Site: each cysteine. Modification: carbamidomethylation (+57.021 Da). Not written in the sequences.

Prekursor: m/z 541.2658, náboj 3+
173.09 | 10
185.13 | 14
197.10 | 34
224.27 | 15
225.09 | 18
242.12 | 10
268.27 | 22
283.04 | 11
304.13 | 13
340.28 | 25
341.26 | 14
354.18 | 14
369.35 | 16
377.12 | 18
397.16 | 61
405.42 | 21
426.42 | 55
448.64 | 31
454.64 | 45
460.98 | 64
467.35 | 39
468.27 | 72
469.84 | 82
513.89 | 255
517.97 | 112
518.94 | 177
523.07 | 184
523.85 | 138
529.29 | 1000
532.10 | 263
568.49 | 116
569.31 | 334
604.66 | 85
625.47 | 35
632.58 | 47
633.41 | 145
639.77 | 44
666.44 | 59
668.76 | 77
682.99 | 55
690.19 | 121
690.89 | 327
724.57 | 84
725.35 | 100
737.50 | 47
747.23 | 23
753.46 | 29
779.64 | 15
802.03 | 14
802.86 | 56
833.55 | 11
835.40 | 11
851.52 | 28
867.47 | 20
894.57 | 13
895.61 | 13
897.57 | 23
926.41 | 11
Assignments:
  268.27 y2
  405.42 y3
  666.44 y5
  737.50 y6
  851.52 y7
  426.42 y7 2+
  518.94 y9 2+
  569.31 y10 2+
  604.66 y11 2+
  633.41 y12 2+
  690.89 y13 2+
  340.28 b3-NH3
  397.16 b4-NH3
  467.35 b5-H2O
  468.27 b5-NH3
  568.49 b6-H2O
  753.46 b8-H2O
  867.47 b9-H2O
  469.84 b10-H2O 2+
  725.35 b14-H2O 2+
Peptide: QIDGATGQNAM[+15.9949]NHIK[+8.0142], 98%
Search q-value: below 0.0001; Observed mass: 1620.776 Da

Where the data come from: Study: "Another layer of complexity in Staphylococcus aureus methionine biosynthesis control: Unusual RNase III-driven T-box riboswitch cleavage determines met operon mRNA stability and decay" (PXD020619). The sample was sourced from Staphylococcus aureus subsp. aureus str. Newman. The sample: strain: Newman; material: cells; medium: chemically defined medium without methionine; treatment: methionine addition after methionine deprivation; dose: 10 mM methionine. The proteins underwent trypsin digestion. Low-resolution MS/MS; allow 0.5 m/z on fragment masses.